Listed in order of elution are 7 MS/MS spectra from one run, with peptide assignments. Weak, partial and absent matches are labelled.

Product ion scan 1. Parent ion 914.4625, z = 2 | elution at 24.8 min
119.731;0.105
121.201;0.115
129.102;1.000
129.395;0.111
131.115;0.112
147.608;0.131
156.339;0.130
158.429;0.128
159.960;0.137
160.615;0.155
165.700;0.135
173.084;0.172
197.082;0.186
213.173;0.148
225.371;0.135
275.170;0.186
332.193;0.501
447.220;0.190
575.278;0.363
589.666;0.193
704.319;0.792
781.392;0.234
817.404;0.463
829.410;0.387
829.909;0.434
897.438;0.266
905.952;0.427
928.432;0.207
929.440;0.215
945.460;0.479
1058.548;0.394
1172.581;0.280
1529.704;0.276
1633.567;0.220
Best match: GIKDNQNIQIEQDGQK
Posterior probability: 99%
Close rivals: none close
Fragment ions: y1-H2O (129.102); y2 (275.170); y3 (332.193); y4 (447.220); y5 (575.278); y6 (704.319); y7 (817.404); y14++ (829.410); y14++ isotope (829.909); precursor-NH3++ (905.952); y8-NH3 (928.432); y8-NH3 isotope (929.440); y8 (945.460); y9 (1058.548); y10 (1172.581); y13 (1529.704)

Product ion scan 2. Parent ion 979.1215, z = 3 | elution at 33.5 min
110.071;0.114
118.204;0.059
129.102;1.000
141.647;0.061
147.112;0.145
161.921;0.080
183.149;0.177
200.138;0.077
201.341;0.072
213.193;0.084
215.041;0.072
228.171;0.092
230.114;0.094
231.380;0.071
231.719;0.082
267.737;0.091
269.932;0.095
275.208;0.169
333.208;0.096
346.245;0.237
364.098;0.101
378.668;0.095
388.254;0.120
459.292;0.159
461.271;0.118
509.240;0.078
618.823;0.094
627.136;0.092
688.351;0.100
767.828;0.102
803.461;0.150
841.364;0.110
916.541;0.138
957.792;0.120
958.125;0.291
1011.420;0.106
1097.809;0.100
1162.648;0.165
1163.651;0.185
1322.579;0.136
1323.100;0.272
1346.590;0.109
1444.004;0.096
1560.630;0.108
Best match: KVMSELQDM(+15.99)DESHYYM(+15.99)ITQLDAKK
Posterior probability: 45%
Close rivals: KVM(+15.99)SELQDMDESHYYM(+15.99)ITQLDAKK (confidence 25%); KVM(+15.99)SELQDM(+15.99)DESHYYMITQLDAKK (confidence 20%)
Fragment ions (top candidate): imm H (110.071); y1-H2O (129.102); y1 (147.112); b2 (228.171); y2 (275.208); y3 (346.245); y4 (461.271); y7 (803.461); y8 (916.541); precursor-CH4SO+++ (957.792); precursor-CH4SO+++ isotope (958.125); y10-CH4SO (1162.648); y10-CH4SO isotope (1163.651)

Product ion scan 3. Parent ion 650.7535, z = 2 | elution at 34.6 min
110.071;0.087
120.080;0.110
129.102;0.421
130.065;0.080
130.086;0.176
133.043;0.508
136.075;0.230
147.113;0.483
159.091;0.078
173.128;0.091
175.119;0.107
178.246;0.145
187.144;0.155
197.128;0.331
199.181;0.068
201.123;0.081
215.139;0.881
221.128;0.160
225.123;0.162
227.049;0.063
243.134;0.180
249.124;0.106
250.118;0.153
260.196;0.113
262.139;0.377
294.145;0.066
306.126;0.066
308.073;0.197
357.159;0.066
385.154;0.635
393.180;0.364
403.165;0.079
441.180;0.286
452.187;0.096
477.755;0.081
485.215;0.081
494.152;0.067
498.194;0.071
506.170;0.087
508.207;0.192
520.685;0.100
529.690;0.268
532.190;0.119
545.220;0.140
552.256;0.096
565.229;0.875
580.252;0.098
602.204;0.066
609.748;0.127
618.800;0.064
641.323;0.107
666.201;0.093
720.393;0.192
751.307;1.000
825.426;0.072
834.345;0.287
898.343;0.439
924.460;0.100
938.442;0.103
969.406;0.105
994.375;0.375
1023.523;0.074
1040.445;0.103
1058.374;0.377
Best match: ELC(+57.02)M(+15.99)WGDMDK
Posterior probability: 99%
Close rivals: none close
Fragment ions: y1-H2O (129.102); y1-NH3 (130.086); imm C(cam) (133.043); y1 (147.113); imm W (159.091); a2 (215.139); b2-H2O (225.123); b2 (243.134); y2 (262.139); C(+57.02)M(+15.99) internal (308.073); b3-H2O (385.154); y3 (393.180); b3 (403.165); C(+57.02)M(+15.99)W internal (494.152); M(+15.99)WGD internal (506.170); y4 (508.207); y8-H2O++ (520.685); y8++ (529.690); b4-H2O (532.190); y5 (565.229); y6 (751.307); y7-CH4SO (834.345); y7 (898.343); y8-CH4SO (994.375); y8 (1058.374)

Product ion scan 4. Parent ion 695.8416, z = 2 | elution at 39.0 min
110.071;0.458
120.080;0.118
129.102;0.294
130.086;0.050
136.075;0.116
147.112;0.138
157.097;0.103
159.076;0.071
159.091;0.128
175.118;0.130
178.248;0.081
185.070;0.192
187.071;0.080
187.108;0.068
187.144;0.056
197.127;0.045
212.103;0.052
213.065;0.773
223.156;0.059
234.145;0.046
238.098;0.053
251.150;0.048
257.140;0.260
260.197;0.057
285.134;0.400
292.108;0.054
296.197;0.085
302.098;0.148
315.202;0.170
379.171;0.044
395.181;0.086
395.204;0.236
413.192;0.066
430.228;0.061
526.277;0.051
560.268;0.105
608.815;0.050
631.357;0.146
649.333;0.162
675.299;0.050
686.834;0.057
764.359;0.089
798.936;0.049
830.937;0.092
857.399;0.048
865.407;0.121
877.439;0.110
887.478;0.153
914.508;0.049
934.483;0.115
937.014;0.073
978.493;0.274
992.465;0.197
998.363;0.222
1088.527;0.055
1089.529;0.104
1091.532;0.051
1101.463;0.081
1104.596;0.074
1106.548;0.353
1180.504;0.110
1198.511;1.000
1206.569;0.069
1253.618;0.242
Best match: HFQLTDLTMER
Posterior probability: 99%
Close rivals: none close
Fragment ions: imm H (110.071); imm F (120.080); y1 (175.118); a2 (257.140); b2 (285.134); b3-H2O (395.181); b3 (413.192); b4 (526.277); y5 (649.333); precursor-H2O++ (686.834); y6 (764.359); y7 (865.407); y8 (978.493); y9-NH3 (1089.529); y9 (1106.548); y10 (1253.618)

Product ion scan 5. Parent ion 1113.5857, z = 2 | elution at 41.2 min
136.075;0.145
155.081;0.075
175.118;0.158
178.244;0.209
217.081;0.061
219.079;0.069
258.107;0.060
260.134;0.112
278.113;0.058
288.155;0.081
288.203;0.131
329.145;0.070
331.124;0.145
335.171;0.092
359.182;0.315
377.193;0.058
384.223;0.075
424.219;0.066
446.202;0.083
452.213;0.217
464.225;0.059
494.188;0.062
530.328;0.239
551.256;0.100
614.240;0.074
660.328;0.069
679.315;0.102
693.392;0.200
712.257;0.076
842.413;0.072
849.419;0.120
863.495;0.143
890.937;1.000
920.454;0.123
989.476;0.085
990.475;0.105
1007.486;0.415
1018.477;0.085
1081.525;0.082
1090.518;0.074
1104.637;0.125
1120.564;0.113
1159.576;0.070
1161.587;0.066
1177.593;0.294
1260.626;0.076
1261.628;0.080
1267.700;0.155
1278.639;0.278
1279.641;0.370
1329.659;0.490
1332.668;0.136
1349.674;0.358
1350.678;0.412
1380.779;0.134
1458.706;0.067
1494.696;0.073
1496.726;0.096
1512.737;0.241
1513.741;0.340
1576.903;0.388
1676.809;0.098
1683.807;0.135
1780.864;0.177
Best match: SASTSSEPVLYIQGIYPTGKK
Posterior probability: 90%
Close rivals: none close
Fragment ions: imm Y (136.075); b4-H2O (329.145); y5 (530.328); y6 (693.392); y8 (863.495); y10 (1104.637); y11 (1267.700); y12 (1380.779); y14 (1576.903)

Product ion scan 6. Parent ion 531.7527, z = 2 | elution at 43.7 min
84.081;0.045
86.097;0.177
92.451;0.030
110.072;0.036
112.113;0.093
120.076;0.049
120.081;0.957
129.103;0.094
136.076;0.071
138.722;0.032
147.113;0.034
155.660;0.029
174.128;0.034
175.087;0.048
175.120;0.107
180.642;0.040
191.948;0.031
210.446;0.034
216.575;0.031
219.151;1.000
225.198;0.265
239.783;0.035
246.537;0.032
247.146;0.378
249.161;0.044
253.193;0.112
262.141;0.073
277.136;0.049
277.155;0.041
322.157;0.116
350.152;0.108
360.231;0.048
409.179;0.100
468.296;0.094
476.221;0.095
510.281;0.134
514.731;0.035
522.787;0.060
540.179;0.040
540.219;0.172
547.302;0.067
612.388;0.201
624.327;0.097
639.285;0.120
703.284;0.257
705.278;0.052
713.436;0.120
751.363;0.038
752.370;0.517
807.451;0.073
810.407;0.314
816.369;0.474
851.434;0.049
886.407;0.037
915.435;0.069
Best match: FVLYMM(+15.99)DK
Posterior probability: 98%
Close rivals: none close
Fragment ions: imm K-NH3 (84.081); imm L/I (86.097); imm F (120.081); y1-H2O (129.103); imm Y (136.076); y1 (147.113); a2 (219.151); b2 (247.146); LY-CO internal (249.161); y2 (262.141); LY internal (277.155); b3 (360.231); y3 (409.179); y4-CH4SO (476.221); y4 (540.219); y5-CH4SO (639.285); y5 (703.284); y6-CH4SO (752.370); y6 (816.369); y7-CH4SO (851.434); y7 (915.435)

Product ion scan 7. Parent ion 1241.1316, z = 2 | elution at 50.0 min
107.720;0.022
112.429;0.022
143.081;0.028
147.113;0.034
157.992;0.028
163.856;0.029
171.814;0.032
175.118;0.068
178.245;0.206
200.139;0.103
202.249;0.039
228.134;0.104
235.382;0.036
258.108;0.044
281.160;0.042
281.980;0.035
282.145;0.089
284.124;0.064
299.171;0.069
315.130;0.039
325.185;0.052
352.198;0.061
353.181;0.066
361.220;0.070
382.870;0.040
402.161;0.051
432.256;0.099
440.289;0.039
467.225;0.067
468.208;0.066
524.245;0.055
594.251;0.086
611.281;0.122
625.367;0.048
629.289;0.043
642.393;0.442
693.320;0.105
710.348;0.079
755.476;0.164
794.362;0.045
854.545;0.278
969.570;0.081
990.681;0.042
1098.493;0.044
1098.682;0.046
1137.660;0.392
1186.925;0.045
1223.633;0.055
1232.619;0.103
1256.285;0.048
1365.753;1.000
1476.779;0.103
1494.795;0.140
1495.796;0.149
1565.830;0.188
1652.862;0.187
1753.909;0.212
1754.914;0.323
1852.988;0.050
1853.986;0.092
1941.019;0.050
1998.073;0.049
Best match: QVAADGSVTSAEPMPADVLPIASVR
Posterior probability: 99%
Close rivals: none close
Fragment ions: AA internal (143.081); y1 (175.118); a2 (200.139); b2 (228.134); AAD internal (258.108); b3-H2O (281.160); b3-NH3 (282.145); PAD internal (284.124); b3 (299.171); AADG internal (315.130); b4-H2O (352.198); b4-NH3 (353.181); y3 (361.220); y4 (432.256); b5-H2O (467.225); b5-NH3 (468.208); b6-H2O (524.245); b7-H2O (611.281); y6-NH3 (625.367); b7 (629.289); y6 (642.393); b8-H2O (710.348); y7 (755.476); y8 (854.545); y9 (969.570); y11 (1137.660); precursor-NH3++ (1232.619); y13 (1365.753); y14-H2O (1476.779); y14 (1494.795); y14 isotope (1495.796); y15 (1565.830); y16 (1652.862); y17 (1753.909); y17 isotope (1754.914); y18 (1852.988); y18 isotope (1853.986)

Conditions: The sample was prepared from Prevotella intermedia ATCC 25611 = DSM 20706. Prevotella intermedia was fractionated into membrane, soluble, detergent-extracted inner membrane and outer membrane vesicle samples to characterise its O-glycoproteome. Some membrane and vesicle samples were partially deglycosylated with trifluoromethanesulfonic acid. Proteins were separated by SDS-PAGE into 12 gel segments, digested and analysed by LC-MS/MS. Recorded for this sample: strain: ATCC 25611. For digestion, trypsin was used. Note that the instrument was Orbitrap Fusion Lumos.